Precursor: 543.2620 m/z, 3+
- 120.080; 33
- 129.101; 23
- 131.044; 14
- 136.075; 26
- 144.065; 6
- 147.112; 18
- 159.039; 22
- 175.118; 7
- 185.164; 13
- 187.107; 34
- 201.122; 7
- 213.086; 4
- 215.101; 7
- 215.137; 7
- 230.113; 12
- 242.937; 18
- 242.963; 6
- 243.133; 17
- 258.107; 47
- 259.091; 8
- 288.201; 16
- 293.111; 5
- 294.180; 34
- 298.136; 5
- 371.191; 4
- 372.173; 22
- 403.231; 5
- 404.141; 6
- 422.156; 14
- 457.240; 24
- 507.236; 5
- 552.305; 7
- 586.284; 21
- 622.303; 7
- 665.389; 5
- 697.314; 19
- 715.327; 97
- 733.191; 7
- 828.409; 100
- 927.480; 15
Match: [+42.0106]-ESQAKDVIEEYFK
Chance of being right: 0.90
Also possible: none found
Modifications: acetylation on the N-terminus
Formula: C73H110N16O26
Calculated monoisotopic mass: 1626.7777 Da
Intensity explained: 72%
Cleavages seen: 8 of 12
Protein match: Small ribosomal subunit protein eS12 (RPS12, P25398)
Residues: 117-129
Measured neutral mass: 1626.764 Da
Peak assignments: 120.080 (immonium F); 129.101 (y1-18); 136.075 (immonium Y); 144.065 (a1); 147.112 (y1); 187.107 (internal-DV-28); 215.101 (internal-DV); 215.137 (internal-IE-28); 243.133 (internal-IE); 259.091 (b2); 293.111 (internal-EY); 294.180 (y2); 372.173 (internal-IEE); 404.141 (internal-EEY-18); 422.156 (internal-EEY); 457.240 (y3); 586.284 (b5); 697.314 (y5-18); 715.327 (y5); 828.409 (y6); 927.480 (y7)

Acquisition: Sample organism: Homo sapiens. Experimental condition: strain: HCA2-hTert; material: primary fibroblasts; genotype: ATG7 knockout; treatment: heavy SILAC labeling (13C6 Arg, 13C6 Lys); time: 4 days of labeling; medium: SILAC MEM with 15% dialyzed FBS; setting: confluent quiescent culture. enzyme=trypsin. Spectra were acquired by HCD fragmentation.